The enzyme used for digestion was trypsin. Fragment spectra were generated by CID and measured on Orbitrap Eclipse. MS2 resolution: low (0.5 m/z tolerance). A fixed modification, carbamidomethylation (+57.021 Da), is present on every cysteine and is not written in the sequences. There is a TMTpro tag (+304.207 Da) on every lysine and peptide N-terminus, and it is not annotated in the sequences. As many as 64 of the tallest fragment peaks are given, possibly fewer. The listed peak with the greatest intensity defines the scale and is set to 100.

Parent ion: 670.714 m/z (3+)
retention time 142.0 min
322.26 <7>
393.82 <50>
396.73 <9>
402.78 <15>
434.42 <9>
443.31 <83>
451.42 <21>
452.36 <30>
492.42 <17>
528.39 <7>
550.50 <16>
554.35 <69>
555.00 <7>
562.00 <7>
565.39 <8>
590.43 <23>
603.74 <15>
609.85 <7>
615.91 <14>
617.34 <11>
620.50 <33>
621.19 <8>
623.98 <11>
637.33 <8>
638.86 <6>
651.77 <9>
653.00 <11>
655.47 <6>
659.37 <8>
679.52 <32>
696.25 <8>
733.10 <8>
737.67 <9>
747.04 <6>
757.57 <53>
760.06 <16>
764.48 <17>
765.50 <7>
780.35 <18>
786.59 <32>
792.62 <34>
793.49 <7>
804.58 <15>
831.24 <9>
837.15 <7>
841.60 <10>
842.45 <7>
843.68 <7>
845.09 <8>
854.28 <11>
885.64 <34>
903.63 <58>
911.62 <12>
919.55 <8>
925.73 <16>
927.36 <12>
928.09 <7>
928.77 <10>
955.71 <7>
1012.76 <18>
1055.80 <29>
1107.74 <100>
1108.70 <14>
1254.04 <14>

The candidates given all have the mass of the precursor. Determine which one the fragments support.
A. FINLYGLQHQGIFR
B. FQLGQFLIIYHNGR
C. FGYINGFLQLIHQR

Choice A (FINLYGLQHQGIFR). b and y ions matched to peaks: 20 for A, 3 for B and 3 for C.

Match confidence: firm, 99%
Fragment annotation: y2 (322.26), y7++ (443.31), b1 (452.36), y4 (492.42), y9++ (528.39), b2 (565.39), y10++ (609.85), y5 (620.50), b3 (679.52), b9++ (696.25), y6 (757.57), b10++ (760.06), y13++ (780.35), b4 (792.62), b4 M+1 (793.49), b12++ (845.09), y7 (885.64), b5 (955.71), b6 (1012.76), y9 (1055.80), b7-H2O (1107.74), b7-H2O M+1 (1108.70)